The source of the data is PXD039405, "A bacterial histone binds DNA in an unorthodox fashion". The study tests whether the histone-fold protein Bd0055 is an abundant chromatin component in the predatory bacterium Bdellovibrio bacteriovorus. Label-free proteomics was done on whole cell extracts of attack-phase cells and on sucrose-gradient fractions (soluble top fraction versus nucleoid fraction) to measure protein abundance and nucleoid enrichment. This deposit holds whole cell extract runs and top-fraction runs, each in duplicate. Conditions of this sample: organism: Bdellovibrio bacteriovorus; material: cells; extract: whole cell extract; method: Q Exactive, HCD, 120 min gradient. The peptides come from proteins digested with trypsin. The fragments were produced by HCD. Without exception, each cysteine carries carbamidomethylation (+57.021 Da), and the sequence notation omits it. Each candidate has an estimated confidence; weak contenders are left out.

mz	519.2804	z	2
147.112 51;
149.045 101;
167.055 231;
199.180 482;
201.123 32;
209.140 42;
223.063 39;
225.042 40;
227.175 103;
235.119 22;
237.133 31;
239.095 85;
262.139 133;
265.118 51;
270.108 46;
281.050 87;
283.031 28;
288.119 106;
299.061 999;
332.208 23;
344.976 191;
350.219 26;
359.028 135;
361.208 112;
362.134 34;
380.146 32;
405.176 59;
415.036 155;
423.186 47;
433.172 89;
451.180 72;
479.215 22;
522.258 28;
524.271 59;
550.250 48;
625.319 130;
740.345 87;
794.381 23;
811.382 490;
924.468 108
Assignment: IIADTYVDK
ID confidence: near certain, 99%
Modified residues: none | Calculated monoisotopic mass: 1036.5441 Da | Error: +2.1 ppm | Explained intensity: 44% | Bond coverage: 8 of 8 | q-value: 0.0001 | Source protein: Valine--tRNA ligase (valS, Q6MQK8) | Location: 260-268 | Species: Bdellovibrio bacteriovorus | Neutral mass: 1036.546 Da
Annotated peaks:
ion	m/z
y1	147.112
a2	199.180
b2	227.175
y2	262.139
internal ADT-H2O	270.108
internal ADT	288.119
y3	361.208
internal DTY-H2O	362.134
internal DTY	380.146
internal ADTY	451.180
internal DTYV	479.215
y4	524.271
y5	625.319
y6	740.345
y7	811.382
y8	924.468